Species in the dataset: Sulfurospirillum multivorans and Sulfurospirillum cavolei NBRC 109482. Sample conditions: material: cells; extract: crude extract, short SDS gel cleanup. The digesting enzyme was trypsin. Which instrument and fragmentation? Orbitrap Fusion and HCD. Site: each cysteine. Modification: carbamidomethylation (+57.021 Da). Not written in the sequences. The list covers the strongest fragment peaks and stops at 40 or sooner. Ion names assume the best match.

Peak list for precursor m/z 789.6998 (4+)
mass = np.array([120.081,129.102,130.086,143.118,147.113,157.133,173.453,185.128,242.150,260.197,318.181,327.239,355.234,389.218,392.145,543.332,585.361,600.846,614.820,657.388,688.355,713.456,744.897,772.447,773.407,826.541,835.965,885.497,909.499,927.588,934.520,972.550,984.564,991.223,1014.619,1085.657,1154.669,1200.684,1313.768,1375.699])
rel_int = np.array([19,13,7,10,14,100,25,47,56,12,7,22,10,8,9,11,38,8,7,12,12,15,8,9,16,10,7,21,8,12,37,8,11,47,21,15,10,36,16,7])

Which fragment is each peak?
120.081: imm F, 129.102: y1-H2O, 130.086: y1-NH3, 147.113: y1, 157.133: a2, 185.128: b2, 242.150: b3, 260.197: y2, 318.181: internal GLF, 327.239: a4, 355.234: b4, 389.218: internal GLFA, 392.145: internal FDE, 543.332: y10++, 585.361: y5, 600.846: y11++, 657.388: y12++, 713.456: y6, 826.541: y7, 835.965: y15++, 885.497: y24+++, 909.499: y16++, 927.588: y8, 934.520: y25+++, 991.223: y27+++, 1014.619: y9, 1085.657: y10, 1154.669: b11, 1200.684: y11, 1313.768: y12

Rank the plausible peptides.
ALGLFANLRPTAIFDELLDASTLKPEVLK
Certainty: near certain

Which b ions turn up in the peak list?
b2, b3, b4 and b11.